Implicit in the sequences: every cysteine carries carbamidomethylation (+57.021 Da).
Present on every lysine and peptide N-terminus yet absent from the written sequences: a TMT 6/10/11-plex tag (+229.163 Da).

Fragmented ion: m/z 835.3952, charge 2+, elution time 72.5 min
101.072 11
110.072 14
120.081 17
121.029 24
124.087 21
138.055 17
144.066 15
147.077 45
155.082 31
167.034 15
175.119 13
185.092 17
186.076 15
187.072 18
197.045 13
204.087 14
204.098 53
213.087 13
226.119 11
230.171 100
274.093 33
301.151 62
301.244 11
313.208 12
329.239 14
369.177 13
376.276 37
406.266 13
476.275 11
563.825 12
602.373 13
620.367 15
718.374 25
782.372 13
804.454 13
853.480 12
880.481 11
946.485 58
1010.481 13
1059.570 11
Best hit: M[Oxidation]FGSNLDLMDPGQ
Assignment confidence: 90%
Calculated monoisotopic mass: 1668.7690 Da
Error: +4.1 ppm
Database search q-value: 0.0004
From protein: cAMP-dependent protein kinase type II-alpha regulatory subunit (Prkar2a, P12367)
Protein positions: 389-401
Organism: Mus musculus
Identified fragments:
* 101.072 = Imm-Q
* 120.081 = Imm-F
* 147.077 = y1+
* 187.072 = y2-NH3+
* 204.098 = y2+
* 230.171 = tag ion
* 301.151 = y3+
* 718.374 = b5-CH4SO+
* 782.372 = b5+
* 946.485 = b7-CH4SO+
* 1010.481 = b7+
* 1059.570 = b8-CH4SO+

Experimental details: Species sampled: Mus musculus. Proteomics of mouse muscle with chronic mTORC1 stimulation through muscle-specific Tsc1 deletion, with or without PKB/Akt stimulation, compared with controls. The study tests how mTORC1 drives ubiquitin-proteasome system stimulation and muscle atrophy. The sample: material: skeletal muscle. Proteins were proteolysed with trypsin. Acquisition instrument: Q Exactive HF.